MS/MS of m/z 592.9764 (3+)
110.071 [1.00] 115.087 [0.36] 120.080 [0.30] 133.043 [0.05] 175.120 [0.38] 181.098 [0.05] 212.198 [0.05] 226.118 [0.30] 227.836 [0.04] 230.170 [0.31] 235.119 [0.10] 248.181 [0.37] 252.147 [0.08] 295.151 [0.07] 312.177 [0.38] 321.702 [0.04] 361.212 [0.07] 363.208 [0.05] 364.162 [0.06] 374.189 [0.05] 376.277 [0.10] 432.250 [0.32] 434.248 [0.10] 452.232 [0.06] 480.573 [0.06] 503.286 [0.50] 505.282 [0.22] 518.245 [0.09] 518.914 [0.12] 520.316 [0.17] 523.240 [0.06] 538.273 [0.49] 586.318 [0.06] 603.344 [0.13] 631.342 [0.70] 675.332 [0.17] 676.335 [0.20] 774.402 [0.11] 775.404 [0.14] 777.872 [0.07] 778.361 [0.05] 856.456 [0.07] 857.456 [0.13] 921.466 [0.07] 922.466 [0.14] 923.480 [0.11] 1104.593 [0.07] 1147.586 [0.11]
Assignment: (tmt)-MAAQPQFVHPEHR, probability 0.99
Calculated monoisotopic mass: 1775.9092 Da; Mass error: -1.1 ppm; Bond coverage: 10 of 12; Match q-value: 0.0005; Source protein: Calsyntenin-1 (CLSTN1, O94985); Location: 825-837; Species: Homo sapiens; Order not fixed by the main ion series: P5-Q6, P10-E11
Peak annotations: 110.071 is imm H, 120.080 is imm F, 175.120 is y1+, 226.118 is int QP, 230.170 is intact tag, 235.119 is int HP, 295.151 is y2-NH3+, 312.177 is y2+, 361.212 is b1+, 364.162 is int HPE, 432.250 is b2+, 452.232 is y7-H2O++, 503.286 is b3+, 538.273 is y4+, 631.342 is b4+, 675.332 is y5+, 774.402 is y6+, 856.456 is b6+, 921.466 is y7+

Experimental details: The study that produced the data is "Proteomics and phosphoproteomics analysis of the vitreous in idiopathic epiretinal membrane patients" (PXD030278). The sample material stems from Homo sapiens. Enzymatic digestion was performed using trypsin. MS instrument: Orbitrap Exploris 480 | fragmentation: HCD.